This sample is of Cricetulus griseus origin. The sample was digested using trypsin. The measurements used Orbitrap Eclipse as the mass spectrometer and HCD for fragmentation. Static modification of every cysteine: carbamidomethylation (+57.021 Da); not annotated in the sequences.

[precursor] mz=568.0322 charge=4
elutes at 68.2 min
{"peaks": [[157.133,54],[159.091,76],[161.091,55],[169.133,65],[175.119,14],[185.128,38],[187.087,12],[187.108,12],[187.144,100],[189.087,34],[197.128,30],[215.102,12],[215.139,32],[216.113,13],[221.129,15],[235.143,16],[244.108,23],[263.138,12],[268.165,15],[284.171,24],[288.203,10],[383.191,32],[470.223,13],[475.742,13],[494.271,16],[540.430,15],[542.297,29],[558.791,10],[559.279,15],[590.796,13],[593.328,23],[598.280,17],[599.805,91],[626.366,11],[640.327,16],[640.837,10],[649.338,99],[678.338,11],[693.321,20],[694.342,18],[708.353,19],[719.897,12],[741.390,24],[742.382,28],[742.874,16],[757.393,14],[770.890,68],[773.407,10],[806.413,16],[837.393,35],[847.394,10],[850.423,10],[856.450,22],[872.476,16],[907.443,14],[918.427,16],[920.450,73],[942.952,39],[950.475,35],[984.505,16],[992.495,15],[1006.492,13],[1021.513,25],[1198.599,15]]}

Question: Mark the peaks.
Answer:
187.144  internal TL-CO
649.338  y11^2
599.805  y10^2
159.091  Imm-W
920.450  b18-H2O^2
770.890  y13^2
169.133  internal PV-CO
161.091  a2
942.952  y17^2
189.087  b2
383.191  internal PVAD
215.139  internal TL
197.128  internal PV
542.297  y9^2
742.382  y12^2
741.390  y6
284.171  y2
244.108  internal GW
708.353  b20^3
694.342  y19^3
806.413  y14^2
984.505  y8
640.327  y11-H2O^2
268.165  internal PVA
1198.599  y10
992.495  y18^2
907.443  y16^2
216.113  internal GW-CO
590.796  y10-H2O^2
470.223  internal PVADS
215.102  internal VD
187.108  internal VD-CO
626.366  y5
640.837  y11-NH3^2

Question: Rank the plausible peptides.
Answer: TSPVADSAGWVDVDKDTLQHK (99%)